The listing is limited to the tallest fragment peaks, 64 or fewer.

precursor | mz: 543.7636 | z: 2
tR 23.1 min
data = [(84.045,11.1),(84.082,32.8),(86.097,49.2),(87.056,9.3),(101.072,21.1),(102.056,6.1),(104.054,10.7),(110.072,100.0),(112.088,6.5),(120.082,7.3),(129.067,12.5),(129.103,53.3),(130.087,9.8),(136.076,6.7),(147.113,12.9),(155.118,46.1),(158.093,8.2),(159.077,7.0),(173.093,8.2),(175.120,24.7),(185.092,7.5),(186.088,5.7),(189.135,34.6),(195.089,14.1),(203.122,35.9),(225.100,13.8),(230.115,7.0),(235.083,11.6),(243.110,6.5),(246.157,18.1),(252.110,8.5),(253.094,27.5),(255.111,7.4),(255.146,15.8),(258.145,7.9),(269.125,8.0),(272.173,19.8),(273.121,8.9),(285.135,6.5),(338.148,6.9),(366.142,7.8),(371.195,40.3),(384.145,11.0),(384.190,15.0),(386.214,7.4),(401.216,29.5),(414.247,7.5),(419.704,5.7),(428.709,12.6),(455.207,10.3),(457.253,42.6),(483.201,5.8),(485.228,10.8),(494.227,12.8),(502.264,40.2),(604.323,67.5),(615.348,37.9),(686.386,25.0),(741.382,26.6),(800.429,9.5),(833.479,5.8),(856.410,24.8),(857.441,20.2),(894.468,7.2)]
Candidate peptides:
1) VMDHFANPR	0.99
Modifications: none
Calculated monoisotopic mass: 1085.5076 Da
Error: +4.6 ppm
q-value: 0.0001
Precursor neutral mass: 1085.513 Da
Order not shown by the fragments: none
Annotated peaks: 87.056 -> immonium N; 104.054 -> immonium M; 110.072 -> immonium H; 112.088 -> immonium R-NH3; 120.082 -> immonium F; 158.093 -> y1-NH3; 175.120 -> y1; 203.122 -> a2; 255.146 -> y2-NH3; 272.173 -> y2; 371.195 -> y6++; 386.214 -> y3; 419.704 -> y7-H2O++; 428.709 -> y7++; 455.207 -> a4; 457.253 -> y4; 483.201 -> b4; 485.228 -> y8-H2O++; 494.227 -> y8++; 604.323 -> y5; 741.382 -> y6; 856.410 -> y7

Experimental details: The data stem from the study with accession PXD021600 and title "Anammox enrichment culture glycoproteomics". Species in the dataset: Candidatus Kuenenia stuttgartensis and Candidatus Brocadia sapporoensis. Sample details: material: enrichment culture biomass. enzyme=trypsin. Setup: Q Exactive, HCD.